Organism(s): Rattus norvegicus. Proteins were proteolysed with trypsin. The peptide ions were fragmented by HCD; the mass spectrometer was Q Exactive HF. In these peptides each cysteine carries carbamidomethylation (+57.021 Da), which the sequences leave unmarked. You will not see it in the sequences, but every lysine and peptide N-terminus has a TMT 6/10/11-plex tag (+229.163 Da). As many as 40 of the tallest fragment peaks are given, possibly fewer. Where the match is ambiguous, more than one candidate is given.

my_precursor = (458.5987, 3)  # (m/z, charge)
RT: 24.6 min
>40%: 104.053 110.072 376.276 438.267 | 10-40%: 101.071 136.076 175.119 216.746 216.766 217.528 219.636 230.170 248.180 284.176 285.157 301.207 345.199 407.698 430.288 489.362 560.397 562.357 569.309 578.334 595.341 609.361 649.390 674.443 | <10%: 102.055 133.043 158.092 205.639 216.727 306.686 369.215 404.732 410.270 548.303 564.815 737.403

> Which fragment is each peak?
376.276	y(1) +K
489.362	y(2) +I
560.397	y(3) +A
674.443	y(4) +N
301.207	b(1) +A
438.267	b(2) +H
219.636	b(2)(2+)
569.309	b(3) +M
285.157	b(3)(2+)
407.698	b(5)(2+) +MN
410.270	a(2)
104.053	imm(M)
110.072	imm(H)
230.170	cleaved tag

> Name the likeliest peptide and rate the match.
AHMMNAIK
Confidence in the match: secure
Next best: n/a

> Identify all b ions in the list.
b1, b2, b3 and b5.

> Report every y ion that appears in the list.
y1, y2, y3 and y4.